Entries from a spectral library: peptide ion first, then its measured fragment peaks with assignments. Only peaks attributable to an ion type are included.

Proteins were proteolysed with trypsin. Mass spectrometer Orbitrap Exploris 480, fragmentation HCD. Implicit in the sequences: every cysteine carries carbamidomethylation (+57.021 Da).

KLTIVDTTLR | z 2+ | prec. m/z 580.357
1. [158.093, 5] <y(1)-NH3>
2. [175.119, 63] <y(1)>
3. [224.176, 5] <b(2)-H2O>
4. [242.187, 14] <b(2)>
5. [271.177, 12] <y(2)-NH3>
6. [288.204, 35] <y(2)>
7. [490.298, 25] <y(4)>
8. [571.351, 8] <parent-H2O++>
9. [605.326, 18] <y(5)>
10. [704.394, 40] <y(6)>
11. [817.480, 32] <y(7)>
12. [900.517, 5] <y(8)-H2O>
13. [918.525, 100] <y(8)>
14. [1031.610, 37] <y(9)>
Match confidence: 99%